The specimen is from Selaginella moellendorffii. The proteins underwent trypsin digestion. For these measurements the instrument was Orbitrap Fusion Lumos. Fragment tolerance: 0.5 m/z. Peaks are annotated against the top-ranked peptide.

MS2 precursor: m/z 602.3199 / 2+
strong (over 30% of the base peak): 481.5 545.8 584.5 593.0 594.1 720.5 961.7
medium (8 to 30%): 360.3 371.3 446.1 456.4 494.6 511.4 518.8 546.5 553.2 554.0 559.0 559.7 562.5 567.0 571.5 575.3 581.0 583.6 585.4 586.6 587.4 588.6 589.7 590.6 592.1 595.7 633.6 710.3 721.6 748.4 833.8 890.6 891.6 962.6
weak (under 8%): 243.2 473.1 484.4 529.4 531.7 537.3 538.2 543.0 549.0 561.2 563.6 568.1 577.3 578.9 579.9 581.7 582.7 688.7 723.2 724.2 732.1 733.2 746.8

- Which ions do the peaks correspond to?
  360.3: y3
562.5: y5
720.5: y7
890.6: y9
446.1: y9++
961.7: y10
481.5: y10++
545.8: y11++
243.2: b2
371.3: b4
484.4: b5
571.5: b6
456.4: a5
593.0: p-H2O++
563.6: y5 isotope
721.6: y7 isotope
891.6: y9 isotope
962.6: y10 isotope

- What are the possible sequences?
    IEAGISASDGKR [high, 99%]

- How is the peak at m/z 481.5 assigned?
  m/z 481.5 is labelled y10++, which refers to the last 10 residues (AGISASDGKR), charge 2+.

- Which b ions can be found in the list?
  b2, b4, b5 and b6.

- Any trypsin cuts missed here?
  Uncut after K11; total 1.

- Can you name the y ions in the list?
  y3, y5, y7, y9, y10 and y11.